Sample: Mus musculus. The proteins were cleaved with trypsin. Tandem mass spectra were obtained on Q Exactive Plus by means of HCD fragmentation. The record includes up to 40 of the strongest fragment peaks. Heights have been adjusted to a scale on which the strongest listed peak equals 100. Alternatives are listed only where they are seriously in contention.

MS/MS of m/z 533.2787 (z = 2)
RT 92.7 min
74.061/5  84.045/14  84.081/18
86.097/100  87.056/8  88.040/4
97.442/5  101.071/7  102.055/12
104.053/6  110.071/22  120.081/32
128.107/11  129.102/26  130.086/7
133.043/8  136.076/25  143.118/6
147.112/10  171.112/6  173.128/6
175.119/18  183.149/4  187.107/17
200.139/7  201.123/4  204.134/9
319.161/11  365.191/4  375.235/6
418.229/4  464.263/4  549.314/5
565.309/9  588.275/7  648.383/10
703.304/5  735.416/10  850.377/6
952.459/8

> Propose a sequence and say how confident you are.
LGC[Carbamidomethyl]GILNYR
How sure: very strong

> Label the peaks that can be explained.
86.097: L/I immonium
87.056: N immonium
133.043: C(cam) immonium
136.076: Y immonium
143.118: a2
171.112: b2
175.119: y1
565.309: y4
735.416: y6
952.459: y8

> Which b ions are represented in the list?
b2.

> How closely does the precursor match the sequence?
Computed m/z 533.2791, giving -0.8 ppm error.

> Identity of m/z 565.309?
Assignment for m/z 565.309: y4, i.e. the last 4 residues (LNYR), charge 1+.

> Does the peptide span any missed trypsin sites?
It has none.